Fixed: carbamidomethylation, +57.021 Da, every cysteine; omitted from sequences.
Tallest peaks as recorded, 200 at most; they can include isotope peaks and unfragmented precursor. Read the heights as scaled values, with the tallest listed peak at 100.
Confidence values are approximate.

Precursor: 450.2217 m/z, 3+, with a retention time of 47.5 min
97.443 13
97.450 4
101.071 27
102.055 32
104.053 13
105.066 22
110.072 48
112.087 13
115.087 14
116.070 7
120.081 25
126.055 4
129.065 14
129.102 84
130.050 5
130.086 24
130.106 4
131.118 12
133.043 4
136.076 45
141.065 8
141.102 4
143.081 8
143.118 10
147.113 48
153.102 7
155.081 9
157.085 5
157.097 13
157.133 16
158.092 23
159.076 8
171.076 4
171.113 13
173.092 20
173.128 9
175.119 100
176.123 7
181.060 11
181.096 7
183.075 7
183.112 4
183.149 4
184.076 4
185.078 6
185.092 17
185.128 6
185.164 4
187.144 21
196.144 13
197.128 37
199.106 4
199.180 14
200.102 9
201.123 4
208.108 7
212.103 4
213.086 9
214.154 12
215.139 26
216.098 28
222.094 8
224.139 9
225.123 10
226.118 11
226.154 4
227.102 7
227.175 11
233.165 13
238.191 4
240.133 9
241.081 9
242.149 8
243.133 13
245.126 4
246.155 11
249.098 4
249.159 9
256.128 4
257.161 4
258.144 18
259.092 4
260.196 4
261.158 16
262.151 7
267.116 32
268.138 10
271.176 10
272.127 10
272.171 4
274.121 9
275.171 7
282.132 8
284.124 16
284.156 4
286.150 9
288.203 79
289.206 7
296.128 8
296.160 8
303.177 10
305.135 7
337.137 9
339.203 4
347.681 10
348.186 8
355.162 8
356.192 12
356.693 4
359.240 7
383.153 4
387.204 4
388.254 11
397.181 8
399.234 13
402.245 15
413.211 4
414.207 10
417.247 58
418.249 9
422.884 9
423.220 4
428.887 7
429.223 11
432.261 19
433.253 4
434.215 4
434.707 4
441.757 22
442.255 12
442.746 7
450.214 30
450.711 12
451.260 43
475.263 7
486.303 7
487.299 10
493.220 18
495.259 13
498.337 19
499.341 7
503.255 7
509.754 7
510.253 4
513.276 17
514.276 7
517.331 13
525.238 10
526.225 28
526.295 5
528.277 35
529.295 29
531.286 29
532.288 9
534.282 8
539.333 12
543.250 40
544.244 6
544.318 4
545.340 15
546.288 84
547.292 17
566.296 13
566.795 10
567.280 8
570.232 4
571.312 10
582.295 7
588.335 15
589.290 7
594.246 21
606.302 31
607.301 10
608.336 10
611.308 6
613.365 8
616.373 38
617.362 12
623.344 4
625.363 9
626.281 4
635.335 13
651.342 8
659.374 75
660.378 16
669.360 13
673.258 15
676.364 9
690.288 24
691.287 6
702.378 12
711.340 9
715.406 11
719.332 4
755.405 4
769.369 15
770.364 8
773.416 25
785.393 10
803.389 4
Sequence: QREEM(ox)LEEIR
Estimated confidence: confident
Explained intensity: 29%
Backbone bonds with an ion: 7 of 9
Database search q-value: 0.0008
Assignments:
- 101.071: a1
- 102.055: imm E
- 104.053: imm M
- 112.087: imm R-NH3
- 158.092: y1-NH3
- 175.119: y1
- 176.123: y1 iso1
- 268.138: b2-NH3
- 271.176: y2-NH3
- 272.127: b4 2+
- 288.203: y2
- 289.206: y2 iso1
- 337.137: b5-NH3 2+
- 397.181: b3-NH3
- 399.234: y3-H2O
- 414.207: b3
- 417.247: y3
- 418.249: y3 iso1
- 428.887: precursor-CH4SO 3+
- 429.223: precursor-CH4SO 3+ iso1
- 525.238: b4-H2O
- 526.225: b4-NH3
- 528.277: y4-H2O
- 543.250: b4
- 546.288: y4
- 547.292: y4 iso1
- 659.374: y5
- 660.378: y5 iso1
- 673.258: b5-NH3
- 690.288: b5
- 691.287: b5 iso1

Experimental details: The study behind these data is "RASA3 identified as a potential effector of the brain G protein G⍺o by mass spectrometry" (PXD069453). organism=Mus musculus. Experimental condition: material: whole brain lysate immunoprecipitate; treatment: anti-Gαo IP, GDP; dose: 100 µM nucleotide; extract: gel plug in-gel tryptic digest. Protein cleavage by trypsin. Instrument used: Q Exactive Plus. Fragmentation used: HCD.